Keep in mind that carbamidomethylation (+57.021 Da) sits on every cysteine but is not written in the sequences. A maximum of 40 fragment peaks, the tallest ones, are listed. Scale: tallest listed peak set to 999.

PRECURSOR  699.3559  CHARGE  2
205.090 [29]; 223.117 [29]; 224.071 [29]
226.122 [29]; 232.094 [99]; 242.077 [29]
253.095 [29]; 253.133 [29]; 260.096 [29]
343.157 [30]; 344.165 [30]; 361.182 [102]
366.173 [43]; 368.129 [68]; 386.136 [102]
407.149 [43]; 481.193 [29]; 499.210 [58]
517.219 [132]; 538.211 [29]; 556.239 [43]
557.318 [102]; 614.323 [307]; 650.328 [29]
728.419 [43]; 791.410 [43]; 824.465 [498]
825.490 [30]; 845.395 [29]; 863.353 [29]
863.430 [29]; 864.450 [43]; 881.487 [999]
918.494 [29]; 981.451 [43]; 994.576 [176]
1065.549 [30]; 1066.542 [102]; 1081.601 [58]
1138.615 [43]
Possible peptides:
1) GDSGSLGPLGPVGER: almost certain
Mass error: +1.9 ppm; Bond coverage: 7 of 14; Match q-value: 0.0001; Precursor neutral mass: 1396.697 Da; Residues whose order the peaks leave open: G1-S3, P8-L9, G10-V12, G13-R15
Peak annotations: 232.094 [a3], 242.077 [b3-H2O], 361.182 [y3], 386.136 [b5-H2O], 499.210 [b6-H2O], 517.219 [b6], 556.239 [b7-H2O], 614.323 [y6], 824.465 [y8], 864.450 [y9-NH3], 881.487 [y9], 994.576 [y10], 1081.601 [y11], 1138.615 [y12]

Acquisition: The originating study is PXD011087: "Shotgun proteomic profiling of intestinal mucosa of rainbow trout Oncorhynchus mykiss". Sample organism: Oncorhynchus mykiss. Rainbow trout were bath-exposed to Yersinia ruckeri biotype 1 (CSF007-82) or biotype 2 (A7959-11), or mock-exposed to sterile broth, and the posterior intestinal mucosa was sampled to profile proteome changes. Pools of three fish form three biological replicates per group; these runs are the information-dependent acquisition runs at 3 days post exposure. Digestion: trypsin. The mass spectrometer used for acquisition was TripleTOF 5600.